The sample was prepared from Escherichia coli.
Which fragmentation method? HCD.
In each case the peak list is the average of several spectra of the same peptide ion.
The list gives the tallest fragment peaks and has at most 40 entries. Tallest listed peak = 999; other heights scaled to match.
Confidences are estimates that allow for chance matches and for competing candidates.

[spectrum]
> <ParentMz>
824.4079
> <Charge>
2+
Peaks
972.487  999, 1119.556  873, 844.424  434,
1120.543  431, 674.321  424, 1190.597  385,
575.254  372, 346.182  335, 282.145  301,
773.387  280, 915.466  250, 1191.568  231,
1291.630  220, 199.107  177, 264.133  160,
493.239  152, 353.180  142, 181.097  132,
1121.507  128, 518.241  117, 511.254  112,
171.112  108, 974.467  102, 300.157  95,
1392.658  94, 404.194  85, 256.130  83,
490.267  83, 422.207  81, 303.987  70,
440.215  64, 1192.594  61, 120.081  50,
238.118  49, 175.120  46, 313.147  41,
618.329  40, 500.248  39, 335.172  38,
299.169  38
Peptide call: SAPTTAFGAAVVGGDNGR (confident, 99%)
Mods: none
Molecular formula: C69H110N22O25
Bonds covered: 13 of 17
Protein match: Outer membrane protein assembly factor BamB (bamB, P77774)
Protein positions: 198-215
Organism: Escherichia coli
Order not fixed by the main ion series: S1-P3, G14-D15, N16-G17
Marked peaks:
120.081 → F immonium
171.112 → int. AV
175.120 → y1
181.097 → int. PT-H2O
199.107 → int. PT
238.118 → b3-H2O
256.130 → b3
282.145 → int. PTT-H2O
299.169 → int. GAAV
300.157 → int. PTT
346.182 → y3
440.215 → b5-H2O
511.254 → b6-H2O
518.241 → y5
575.254 → y6
674.321 → y7
773.387 → y8
844.424 → y9
915.466 → y10
972.487 → y11
1119.556 → y12
1120.543 → y12 isotope
1190.597 → y13
1291.630 → y14